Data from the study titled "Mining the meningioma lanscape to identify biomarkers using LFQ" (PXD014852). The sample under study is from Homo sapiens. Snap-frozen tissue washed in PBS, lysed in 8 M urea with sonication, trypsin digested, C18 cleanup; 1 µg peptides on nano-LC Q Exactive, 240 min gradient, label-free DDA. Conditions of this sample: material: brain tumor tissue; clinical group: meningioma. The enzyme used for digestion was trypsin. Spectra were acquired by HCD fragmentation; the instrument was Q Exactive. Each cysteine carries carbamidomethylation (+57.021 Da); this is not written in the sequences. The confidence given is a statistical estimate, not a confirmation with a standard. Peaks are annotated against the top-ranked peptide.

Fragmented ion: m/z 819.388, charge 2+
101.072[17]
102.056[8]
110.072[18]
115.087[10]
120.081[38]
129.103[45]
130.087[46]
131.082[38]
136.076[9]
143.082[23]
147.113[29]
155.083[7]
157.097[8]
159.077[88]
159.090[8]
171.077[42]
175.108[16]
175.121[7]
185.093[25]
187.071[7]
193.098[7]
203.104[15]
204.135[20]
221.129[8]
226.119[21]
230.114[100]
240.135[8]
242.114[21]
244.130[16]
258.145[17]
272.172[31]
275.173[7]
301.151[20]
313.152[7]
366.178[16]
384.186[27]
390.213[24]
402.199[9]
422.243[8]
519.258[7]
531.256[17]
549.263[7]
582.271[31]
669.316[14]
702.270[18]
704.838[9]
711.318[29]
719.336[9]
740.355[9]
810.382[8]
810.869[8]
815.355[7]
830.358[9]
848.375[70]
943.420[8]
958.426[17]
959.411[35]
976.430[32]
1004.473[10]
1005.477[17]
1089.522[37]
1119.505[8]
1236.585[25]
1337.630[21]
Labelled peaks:
| m/z | ion |
|---|---|
| 147.113 | y_1 |
| 275.173 | y_2 |
| 422.243 | y_3 |
| 582.271 | y_4 |
| 711.318 | y_5 |
| 848.375 | y_6 |
| 976.430 | y_7 |
| 1089.522 | y_8 |
| 1236.585 | y_9 |
| 1337.630 | y_10 |
| 669.316 | y_10++ |
| 704.838 | y_11++ |
| 740.355 | y_12++ |
| 159.077 | b_2 |
| 230.114 | b_3 |
| 301.151 | b_4 |
| 402.199 | b_5 |
| 549.263 | b_6 |
| 129.103 | y_1-H2O |
| 130.087 | y_1-NH3 |
| 258.145 | y_2-NH3 |
| 830.358 | y_6-H2O |
| 958.426 | y_7-H2O |
| 959.411 | y_7-NH3 |
| 384.186 | b_5-H2O |
| 531.256 | b_6-H2O |
| 131.082 | a_2 |
| 810.382 | prec-H2O++ |
| 810.869 | prec-NH3++ |
| 115.087 | int AA-CO |
| 143.082 | int AA |
| 226.119 | int AAT-H2O |
| 244.130 | int AAT |
| 101.072 | immonium Q |
| 102.056 | immonium E |
| 110.072 | immonium H |
| 120.081 | immonium F |
Top candidate: SAAATFIQHECFQK 99%
Molecular formula: C72H108N20O22S
Share of listed intensity explained: 72%
Backbone bonds with an ion: 12 of 13
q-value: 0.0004
Measured neutral mass: 1636.761 Da
Specificity: one end was not made by the enzyme
Residues whose order the peaks leave open: S1-A2